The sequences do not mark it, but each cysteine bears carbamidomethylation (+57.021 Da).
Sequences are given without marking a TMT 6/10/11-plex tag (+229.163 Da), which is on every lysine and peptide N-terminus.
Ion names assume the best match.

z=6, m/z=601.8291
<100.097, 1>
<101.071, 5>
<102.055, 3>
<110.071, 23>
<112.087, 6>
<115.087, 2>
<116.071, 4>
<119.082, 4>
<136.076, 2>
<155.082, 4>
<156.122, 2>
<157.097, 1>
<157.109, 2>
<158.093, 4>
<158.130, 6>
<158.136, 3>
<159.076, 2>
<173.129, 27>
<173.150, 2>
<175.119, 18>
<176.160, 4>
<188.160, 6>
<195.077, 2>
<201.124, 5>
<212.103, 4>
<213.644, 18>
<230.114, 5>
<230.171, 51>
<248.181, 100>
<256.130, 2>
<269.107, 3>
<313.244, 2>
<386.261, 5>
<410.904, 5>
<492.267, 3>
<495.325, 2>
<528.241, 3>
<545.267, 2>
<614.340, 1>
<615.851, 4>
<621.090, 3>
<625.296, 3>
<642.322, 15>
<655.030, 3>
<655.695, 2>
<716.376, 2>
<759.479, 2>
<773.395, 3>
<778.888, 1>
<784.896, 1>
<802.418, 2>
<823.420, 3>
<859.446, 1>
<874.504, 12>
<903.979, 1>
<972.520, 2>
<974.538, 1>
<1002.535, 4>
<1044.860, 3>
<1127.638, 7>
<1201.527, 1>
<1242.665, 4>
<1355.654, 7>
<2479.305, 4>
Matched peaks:
230.171: tag ion
175.119: y(1)
642.322: y(6)
874.504: b(4)
1127.638: y(8)
112.087: imm(R-NH3)
101.071: imm(Q)
158.093: y(1)-NH3
2479.305: b(15)
1242.665: y(9)
528.241: y(5)-NH3
102.055: imm(E)
625.296: y(6)-NH3
759.479: b(3)
157.109: y(1)-H2O
545.267: y(5)
Best hit: KGDDGSGEKSKDQDDQKPGPSER (90%)
Modified residues: only the fixed ones; Share of listed intensity explained: 33%; Residues whose order the peaks leave open: K1-D3, G5-D14, Q16-K17, G19-E22

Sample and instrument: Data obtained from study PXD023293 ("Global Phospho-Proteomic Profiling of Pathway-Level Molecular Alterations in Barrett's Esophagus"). Sample species: Homo sapiens. Sample conditions: material: esophageal biopsy; multiplexed: Barrett's esophagus, paired adjacent normal and non-Barrett's control biopsies. Digestion of the proteins employed trypsin. Data were collected on Q Exactive HF-X. Processing: isotope clusters collapsed and converted to charge 1; other peaks left as measured.